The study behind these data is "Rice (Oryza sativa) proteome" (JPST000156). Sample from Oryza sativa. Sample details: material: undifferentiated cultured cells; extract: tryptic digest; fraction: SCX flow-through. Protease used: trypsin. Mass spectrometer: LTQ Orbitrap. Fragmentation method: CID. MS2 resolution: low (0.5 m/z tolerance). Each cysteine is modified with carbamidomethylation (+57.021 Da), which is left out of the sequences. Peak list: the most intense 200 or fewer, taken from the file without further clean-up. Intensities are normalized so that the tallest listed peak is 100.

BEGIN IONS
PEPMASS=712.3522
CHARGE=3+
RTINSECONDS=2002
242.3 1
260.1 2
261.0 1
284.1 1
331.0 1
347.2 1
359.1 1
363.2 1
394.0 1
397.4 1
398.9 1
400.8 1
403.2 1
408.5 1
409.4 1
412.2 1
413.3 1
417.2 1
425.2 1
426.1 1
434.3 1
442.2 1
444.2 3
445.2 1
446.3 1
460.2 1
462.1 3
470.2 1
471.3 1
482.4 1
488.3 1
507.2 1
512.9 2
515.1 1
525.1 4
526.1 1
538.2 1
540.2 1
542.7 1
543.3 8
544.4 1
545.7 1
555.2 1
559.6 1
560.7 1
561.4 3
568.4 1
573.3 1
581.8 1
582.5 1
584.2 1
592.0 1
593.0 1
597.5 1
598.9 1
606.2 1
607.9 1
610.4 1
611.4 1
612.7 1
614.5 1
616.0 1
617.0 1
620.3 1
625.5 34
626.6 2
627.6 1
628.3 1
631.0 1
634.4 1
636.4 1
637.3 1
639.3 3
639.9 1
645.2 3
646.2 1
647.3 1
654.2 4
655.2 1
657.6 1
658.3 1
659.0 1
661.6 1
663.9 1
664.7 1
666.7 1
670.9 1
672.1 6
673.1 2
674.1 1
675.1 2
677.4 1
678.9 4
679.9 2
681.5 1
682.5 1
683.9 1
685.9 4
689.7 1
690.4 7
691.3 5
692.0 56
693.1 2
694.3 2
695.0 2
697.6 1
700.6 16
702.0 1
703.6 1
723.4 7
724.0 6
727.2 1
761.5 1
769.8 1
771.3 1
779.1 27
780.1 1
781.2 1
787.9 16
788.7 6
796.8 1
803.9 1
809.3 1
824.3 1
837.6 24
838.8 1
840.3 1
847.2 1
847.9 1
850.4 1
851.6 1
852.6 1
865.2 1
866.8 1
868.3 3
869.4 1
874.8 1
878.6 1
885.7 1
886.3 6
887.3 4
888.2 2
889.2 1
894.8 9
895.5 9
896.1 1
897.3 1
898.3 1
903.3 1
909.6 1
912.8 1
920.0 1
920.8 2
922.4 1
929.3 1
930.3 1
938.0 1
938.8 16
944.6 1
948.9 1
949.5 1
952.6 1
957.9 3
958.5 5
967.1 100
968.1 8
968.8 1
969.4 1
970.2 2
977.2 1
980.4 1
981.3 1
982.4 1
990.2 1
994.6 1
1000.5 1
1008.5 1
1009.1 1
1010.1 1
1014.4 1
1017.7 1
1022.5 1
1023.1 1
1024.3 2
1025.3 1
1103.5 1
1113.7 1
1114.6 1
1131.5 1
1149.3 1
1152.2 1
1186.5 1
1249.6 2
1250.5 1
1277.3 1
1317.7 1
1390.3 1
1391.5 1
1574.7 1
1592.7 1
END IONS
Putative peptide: TTGSDVEPVPQHCLAPGELK
Estimated probability: 0.99
Modifications: only the fixed ones; Calculated mass: 2134.0365 Da; Mass error: -0.8 ppm; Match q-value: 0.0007; Protein: Os12g0569300 protein (LOC_Os12g38150, Q2QND8); Residues: 190-209; Taxon: Oryza sativa; Measured neutral mass: 2134.035 Da
Peak identities: 543.3 [y5], 1249.6 [y11], 625.5 [y11²⁺], 723.4 [y13²⁺], 837.6 [y15²⁺], 894.8 [y16²⁺], 967.1 [y18²⁺], 645.2 [y18³⁺], 678.9 [y19³⁺], 462.1 [b5], 561.4 [b6], 690.4 [b7], 886.3 [b9], 779.1 [y14-H2O²⁺], 957.9 [y18-H2O²⁺], 672.1 [b7-H2O], 868.3 [b9-H2O], 787.9 [y14²⁺ or b15-H2O²⁺], 938.8 [y17²⁺ or b18²⁺], 544.4 [y5 M+1], 673.1 [b7-H2O M+1], 869.4 [b9-H2O M+1], 1250.5 [y11 M+1]